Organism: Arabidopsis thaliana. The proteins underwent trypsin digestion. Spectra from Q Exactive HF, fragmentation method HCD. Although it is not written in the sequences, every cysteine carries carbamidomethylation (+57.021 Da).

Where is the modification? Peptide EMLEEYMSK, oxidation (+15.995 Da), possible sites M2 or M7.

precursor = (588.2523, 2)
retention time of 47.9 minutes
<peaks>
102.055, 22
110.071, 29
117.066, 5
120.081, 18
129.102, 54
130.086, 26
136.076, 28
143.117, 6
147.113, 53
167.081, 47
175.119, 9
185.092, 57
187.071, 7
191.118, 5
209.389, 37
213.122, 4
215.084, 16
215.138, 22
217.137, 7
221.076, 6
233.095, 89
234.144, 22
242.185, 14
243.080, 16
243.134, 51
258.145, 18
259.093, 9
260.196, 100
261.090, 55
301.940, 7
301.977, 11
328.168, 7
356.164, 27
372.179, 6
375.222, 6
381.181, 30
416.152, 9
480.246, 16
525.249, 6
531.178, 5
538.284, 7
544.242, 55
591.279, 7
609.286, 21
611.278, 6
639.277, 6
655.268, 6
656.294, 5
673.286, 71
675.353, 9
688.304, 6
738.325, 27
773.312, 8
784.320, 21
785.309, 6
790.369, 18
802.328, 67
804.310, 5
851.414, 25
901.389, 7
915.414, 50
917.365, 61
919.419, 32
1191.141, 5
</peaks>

The modification is placed on M7, which gives EMLEEYM[Oxidation]SK. The fragment evidence, y4 at 544.242, y5 at 673.286 and y6 at 802.328, agrees with M7 but not with M2.

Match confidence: secure
Ions assigned:
233.095 → a2
673.286 → y5
802.328 → y6
544.242 → y4
261.090 → b2
129.102 → y1-18
147.113 → y1
243.134 → int(LE)
915.414 → y7
381.181 → y3
136.076 → immonium Y
356.164 → b3-18
738.325 → y6-64
130.086 → y1-17
851.414 → y7-64
102.055 → a1
215.138 → int(LE-28)
234.144 → y2
609.286 → y5-64
784.320 → y6-18
243.080 → b2-18
480.246 → y4-64
259.093 → int(EE)
785.309 → y6-17
372.179 → int(LEE)
655.268 → y5-18
Likely also present: SGLEDHYDLK, charge 2, m/z 588.78; its peaks: b3 258.145, y2 260.196, y3 375.222, y4 538.284, b6 639.277, y6 790.369, b8 917.365, y7 919.419